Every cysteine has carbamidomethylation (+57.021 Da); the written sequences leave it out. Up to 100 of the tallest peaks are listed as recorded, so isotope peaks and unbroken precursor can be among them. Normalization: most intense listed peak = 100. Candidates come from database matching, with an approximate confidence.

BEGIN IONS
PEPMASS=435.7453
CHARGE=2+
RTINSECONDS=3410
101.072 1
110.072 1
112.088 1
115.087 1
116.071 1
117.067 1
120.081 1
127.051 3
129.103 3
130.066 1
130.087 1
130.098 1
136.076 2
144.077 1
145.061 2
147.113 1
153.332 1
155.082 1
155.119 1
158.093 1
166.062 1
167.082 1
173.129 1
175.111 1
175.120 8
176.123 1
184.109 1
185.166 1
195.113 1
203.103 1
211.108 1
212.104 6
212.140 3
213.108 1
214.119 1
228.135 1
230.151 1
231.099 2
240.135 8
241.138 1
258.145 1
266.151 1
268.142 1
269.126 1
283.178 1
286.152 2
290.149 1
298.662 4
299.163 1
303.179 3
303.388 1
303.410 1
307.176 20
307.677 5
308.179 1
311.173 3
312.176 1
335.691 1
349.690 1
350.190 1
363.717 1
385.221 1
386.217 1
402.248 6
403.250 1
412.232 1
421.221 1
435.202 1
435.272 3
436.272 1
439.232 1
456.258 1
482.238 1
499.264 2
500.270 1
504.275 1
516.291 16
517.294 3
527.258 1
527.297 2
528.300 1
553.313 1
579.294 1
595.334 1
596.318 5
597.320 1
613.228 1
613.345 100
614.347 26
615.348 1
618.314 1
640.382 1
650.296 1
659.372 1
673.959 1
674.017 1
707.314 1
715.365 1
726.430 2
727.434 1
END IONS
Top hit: GSIPNVQR
Match probability: 0.99
Other candidates: nothing close
Modifications: none
Calculated monoisotopic mass: 869.4719 Da
Share of listed intensity explained: 85%
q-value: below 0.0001
Protein match: RH64870p (Ucp4A, Q9VX14)
Position in protein: 209-216
Species: Drosophila melanogaster
Observed mass: 869.476 Da
What each peak is: 101.072: immonium Q | 112.088: immonium R-NH3 | 117.067: a2 | 127.051: b2-H2O | 145.061: b2 | 158.093: y1-NH3 | 175.120: y1 | 176.123: y1 13C | 184.109: internal-PN-CO | 212.104: internal-PN | 213.108: internal-PN 13C | 214.119: internal-NV | 228.135: internal-VQ | 230.151: a3 | 240.135: b3-H2O | 241.138: b3-H2O 13C | 258.145: b3 | 286.152: y2-NH3 | 298.662: y5-NH3^2 | 299.163: y5-NH3^2 13C | 303.179: y2 | 307.176: y5^2 | 307.677: y5^2 13C | 308.179: y5^2 13C2 | 311.173: internal-PNV | 312.176: internal-PNV 13C | 363.717: y6^2 | 385.221: y3-NH3 | 402.248: y3 | 403.250: y3 13C | 439.232: internal-PNVQ | 499.264: y4-NH3 | 500.270: y4-NH3 13C | 516.291: y4 | 517.294: y4 13C | 596.318: y5-NH3 | 597.320: y5-NH3 13C | 613.345: y5 | 614.347: y5 13C | 615.348: y5 13C2 | 726.430: y6 | 727.434: y6 13C

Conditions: Source organism: Drosophila melanogaster. Proteolysis was carried out with trypsin. Which fragmentation method? HCD.